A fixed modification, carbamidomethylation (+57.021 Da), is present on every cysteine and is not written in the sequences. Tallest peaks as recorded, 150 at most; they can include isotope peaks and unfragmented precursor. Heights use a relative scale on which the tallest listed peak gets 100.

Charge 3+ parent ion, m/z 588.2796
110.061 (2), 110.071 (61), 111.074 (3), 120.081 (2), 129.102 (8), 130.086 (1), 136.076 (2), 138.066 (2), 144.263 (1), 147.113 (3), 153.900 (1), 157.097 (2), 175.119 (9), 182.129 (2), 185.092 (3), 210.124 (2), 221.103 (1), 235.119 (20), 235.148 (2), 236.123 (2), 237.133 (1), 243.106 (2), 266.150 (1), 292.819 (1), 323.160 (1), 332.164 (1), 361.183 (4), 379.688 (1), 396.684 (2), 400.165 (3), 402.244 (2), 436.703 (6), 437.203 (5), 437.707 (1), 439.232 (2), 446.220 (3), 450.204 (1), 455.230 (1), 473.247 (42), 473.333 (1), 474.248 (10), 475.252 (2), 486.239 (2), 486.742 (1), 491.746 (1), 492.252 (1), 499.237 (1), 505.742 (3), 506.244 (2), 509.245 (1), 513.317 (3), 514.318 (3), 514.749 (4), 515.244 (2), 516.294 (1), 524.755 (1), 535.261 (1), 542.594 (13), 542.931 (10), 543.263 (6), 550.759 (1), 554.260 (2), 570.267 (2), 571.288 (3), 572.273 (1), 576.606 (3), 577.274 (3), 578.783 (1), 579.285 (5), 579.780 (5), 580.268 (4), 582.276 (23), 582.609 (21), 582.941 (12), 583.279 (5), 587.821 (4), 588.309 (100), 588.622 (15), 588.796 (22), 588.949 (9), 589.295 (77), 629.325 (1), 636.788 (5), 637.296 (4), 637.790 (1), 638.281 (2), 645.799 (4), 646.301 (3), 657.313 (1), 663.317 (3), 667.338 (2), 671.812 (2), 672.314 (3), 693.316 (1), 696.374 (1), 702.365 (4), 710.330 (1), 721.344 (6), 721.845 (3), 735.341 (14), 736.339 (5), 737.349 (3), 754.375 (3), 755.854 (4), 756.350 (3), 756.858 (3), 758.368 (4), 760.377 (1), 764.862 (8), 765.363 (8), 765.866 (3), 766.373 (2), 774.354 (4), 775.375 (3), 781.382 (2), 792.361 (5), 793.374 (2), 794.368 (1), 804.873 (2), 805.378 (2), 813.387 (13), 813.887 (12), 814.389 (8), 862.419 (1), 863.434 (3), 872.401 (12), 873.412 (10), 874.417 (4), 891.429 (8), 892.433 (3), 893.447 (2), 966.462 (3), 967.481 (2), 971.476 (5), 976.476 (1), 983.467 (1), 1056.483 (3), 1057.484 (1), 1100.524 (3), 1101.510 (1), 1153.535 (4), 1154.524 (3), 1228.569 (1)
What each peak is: {"175.119": "y1+", "473.247": "y4+", "735.341": "y6+", "872.401": "y7+", "436.703": "y7++", "971.476": "y8+", "486.239": "y8++", "1100.524": "y9+", "550.759": "y9++", "1228.569": "y10+", "671.812": "y11++", "721.344": "y12++", "764.862": "y13++", "813.387": "y14++", "542.594": "y14+++", "235.119": "b2+", "535.261": "b5+", "663.317": "b6+", "332.164": "b6++", "792.361": "b7+", "396.684": "b7++", "891.429": "b8+", "446.220": "b8++", "514.749": "b9++", "645.799": "b11++", "455.230": "y4-H2O+", "570.267": "y5-H2O+", "755.854": "y13-H2O++", "804.873": "y14-NH3++", "323.160": "b6-H2O++", "774.354": "b7-H2O+", "505.742": "b9-H2O++", "579.285": "b10-H2O++", "636.788": "b11-H2O++", "863.434": "a8+", "582.276": "parent-H2O+++", "157.097": "PS-CO internal", "185.092": "PS internal", "237.133": "VH internal", "110.071": "immonium H", "120.081": "immonium F", "111.074": "immonium H isotope", "236.123": "b2+ isotope", "437.203": "y7++ isotope", "437.707": "y7++ 2nd isotope", "474.248": "y4+ isotope", "475.252": "y4+ 2nd isotope", "486.742": "y8++ isotope", "506.244": "b9-H2O++ isotope", "542.931": "y14+++ isotope", "543.263": "y14+++ 2nd isotope", "582.609": "parent-H2O+++ isotope", "582.941": "parent-H2O+++ 2nd isotope", "583.279": "parent-H2O+++ 3rd isotope", "646.301": "b11++ isotope", "672.314": "y11++ isotope", "721.845": "y12++ isotope", "736.339": "y6+ isotope", "737.349": "y6+ 2nd isotope", "756.350": "y13-H2O++ isotope", "756.858": "y13-H2O++ 2nd isotope", "765.363": "y13++ isotope", "765.866": "y13++ 2nd isotope", "766.373": "y13++ 3rd isotope", "805.378": "y14-NH3++ isotope", "813.887": "y14++ isotope", "814.389": "y14++ 2nd isotope", "892.433": "b8+ isotope"}
Potential peptides: {"HPSVNQEVHFDPSNR": "99%"}
Precursor mass error: -0.7 ppm; Share of listed intensity explained: 54%; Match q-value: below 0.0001; Neutral mass: 1761.817 Da

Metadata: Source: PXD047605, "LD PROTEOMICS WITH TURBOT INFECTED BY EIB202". Sample organism: Scophthalmus maximus. Experimental condition: material: liver lipid droplets; time: 48 hours post-injection; treatment: PBS injection (control). Digestion of the proteins employed trypsin. MS instrument: Q Exactive HF | fragmentation: HCD.